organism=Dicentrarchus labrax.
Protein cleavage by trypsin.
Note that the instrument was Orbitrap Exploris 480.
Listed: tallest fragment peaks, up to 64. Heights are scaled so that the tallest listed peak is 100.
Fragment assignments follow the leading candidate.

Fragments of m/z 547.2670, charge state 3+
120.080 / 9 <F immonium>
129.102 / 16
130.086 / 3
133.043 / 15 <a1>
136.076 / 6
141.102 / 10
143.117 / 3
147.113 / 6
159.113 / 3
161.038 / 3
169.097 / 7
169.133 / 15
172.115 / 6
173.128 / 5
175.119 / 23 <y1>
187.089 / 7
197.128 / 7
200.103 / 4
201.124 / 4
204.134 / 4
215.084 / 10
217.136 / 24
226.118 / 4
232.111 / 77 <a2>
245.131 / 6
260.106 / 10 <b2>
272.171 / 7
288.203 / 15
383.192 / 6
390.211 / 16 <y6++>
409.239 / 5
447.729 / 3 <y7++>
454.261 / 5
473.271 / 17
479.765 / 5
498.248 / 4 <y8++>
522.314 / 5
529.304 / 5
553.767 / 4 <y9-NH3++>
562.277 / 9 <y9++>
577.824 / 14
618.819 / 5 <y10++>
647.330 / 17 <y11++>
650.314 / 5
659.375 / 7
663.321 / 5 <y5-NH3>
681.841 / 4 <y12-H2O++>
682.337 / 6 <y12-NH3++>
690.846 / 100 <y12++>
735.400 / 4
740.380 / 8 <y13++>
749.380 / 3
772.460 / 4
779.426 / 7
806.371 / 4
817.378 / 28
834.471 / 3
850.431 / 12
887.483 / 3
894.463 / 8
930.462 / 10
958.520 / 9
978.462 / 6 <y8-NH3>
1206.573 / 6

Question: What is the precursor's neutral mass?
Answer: With 1.00728 as the proton mass, (m/z − 1.00728) × 3 = 1638.779 Da.

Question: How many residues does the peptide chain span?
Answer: Residue count: 14.

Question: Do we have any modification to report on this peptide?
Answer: Yes, list carbamidomethylation on C1.

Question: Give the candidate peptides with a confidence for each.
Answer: C[Carbamidomethyl]VSGLQTDVSFRDR (prob. 99%)

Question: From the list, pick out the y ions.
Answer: y1, y6, y7, y8, y9, y10, y11, y12 and y13.

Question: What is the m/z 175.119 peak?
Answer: m/z: 175.119 | Ion: y1 | Description: the last residue (R), charge 1+

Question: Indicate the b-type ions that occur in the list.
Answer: b2.

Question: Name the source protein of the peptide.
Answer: Complement component 5 (A0A8P4K0Z8), residues 608 to 621 (other genes whose proteins hold it: 2).